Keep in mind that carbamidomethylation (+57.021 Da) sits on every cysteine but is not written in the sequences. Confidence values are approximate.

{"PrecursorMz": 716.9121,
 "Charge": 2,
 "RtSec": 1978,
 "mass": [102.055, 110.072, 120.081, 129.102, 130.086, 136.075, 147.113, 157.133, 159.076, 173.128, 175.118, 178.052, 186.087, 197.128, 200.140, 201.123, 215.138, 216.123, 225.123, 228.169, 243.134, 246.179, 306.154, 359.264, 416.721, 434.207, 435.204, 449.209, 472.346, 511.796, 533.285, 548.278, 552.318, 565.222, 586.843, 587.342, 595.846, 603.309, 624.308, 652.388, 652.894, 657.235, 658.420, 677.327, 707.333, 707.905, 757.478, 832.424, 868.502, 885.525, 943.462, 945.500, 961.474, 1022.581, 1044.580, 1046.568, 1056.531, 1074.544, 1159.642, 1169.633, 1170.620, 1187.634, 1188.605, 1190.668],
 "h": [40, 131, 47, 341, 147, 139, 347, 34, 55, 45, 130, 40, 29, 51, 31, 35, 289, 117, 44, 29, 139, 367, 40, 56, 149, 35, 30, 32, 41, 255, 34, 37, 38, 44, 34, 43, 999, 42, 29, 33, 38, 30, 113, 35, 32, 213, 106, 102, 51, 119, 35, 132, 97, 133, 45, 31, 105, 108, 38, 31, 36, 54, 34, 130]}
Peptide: ELPAHQVGELIVK
Certainty: 0.99
Next best: n/a
Precursor error: +0.8 ppm | Matched intensity: 79% | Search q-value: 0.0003
Marked peaks:
- 147.113: y(1)
- 246.179: y(2)
- 359.264: y(3)
- 472.346: y(4)
- 658.420: y(6)
- 757.478: y(7)
- 885.525: y(8)
- 1022.581: y(9)
- 511.796: y(9)++
- 1190.668: y(11)
- 595.846: y(11)++
- 652.388: y(12)++
- 243.134: b(2)
- 548.278: b(5)
- 832.424: b(8)
- 416.721: b(8)++
- 961.474: b(9)
- 1074.544: b(10)
- 1187.634: b(11)
- 129.102: y(1)-H2O
- 130.086: y(1)-NH3
- 228.169: y(2)-H2O
- 868.502: y(8)-NH3
- 586.843: y(11)-H2O++
- 587.342: y(11)-NH3++
- 225.123: b(2)-H2O
- 943.462: b(9)-H2O
- 1056.531: b(10)-H2O
- 1169.633: b(11)-H2O
- 1170.620: b(11)-NH3
- 102.055: a(1)
- 215.138: a(2)
- 1159.642: a(11)
- 707.905: p-H2O++
- 306.154: internal PAH
- 110.072: Imm-H
- 652.894: y(12)++ 13C

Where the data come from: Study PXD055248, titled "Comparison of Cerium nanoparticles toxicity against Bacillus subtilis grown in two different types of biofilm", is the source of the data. The sample originates from Bacillus subtilis. The sample: strain: NCIB3610. The protease used was trypsin. Instrument | Q Exactive.